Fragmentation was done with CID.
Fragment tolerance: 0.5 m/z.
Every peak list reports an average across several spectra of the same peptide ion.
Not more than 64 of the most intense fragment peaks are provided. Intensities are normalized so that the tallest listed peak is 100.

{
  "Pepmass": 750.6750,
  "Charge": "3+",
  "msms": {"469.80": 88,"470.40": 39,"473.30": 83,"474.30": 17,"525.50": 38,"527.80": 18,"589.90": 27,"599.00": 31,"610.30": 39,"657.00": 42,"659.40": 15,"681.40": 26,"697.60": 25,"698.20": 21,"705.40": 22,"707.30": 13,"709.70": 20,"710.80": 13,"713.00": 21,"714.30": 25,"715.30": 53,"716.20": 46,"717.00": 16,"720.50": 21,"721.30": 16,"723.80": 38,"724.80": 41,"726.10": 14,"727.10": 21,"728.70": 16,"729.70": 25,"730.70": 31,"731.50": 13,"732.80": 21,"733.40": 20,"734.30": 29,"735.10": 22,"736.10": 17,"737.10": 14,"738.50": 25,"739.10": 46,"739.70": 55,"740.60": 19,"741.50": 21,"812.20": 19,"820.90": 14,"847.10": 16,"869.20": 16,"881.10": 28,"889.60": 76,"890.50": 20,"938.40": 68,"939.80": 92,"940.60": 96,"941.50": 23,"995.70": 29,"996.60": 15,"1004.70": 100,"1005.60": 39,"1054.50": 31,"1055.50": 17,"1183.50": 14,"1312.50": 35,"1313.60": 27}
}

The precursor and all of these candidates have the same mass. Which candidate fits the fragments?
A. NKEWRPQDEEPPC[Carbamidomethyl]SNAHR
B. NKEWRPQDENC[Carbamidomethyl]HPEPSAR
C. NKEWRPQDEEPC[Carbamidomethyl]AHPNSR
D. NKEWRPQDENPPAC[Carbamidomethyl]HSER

C

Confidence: 99%
Fragment matches: 1004.70: y(16)++ | 939.80: y(15)++ | 473.30: y(4)+ | 889.60: b(14)++ | 938.40: y(8)+ | 657.00: b(10)++ | 470.40: b(7)++ | 610.30: y(5)+ | 1312.50: b(10)+ | 1054.50: b(8)+ | 599.00: y(10)++ | 589.90: y(10)-H2O++ | 1313.60: b(10)+ M+1 | 681.40: y(6)+ | 714.30: b(5)+ | 705.40: b(11)++ | 720.50: y(12)++ | 713.00: y(17)+++ | 527.80: b(8)++ | 474.30: y(4)+ M+1 | 1055.50: b(8)+ M+1 | 847.10: y(14)++ | 1183.50: b(9)+ | 820.90: b(13)++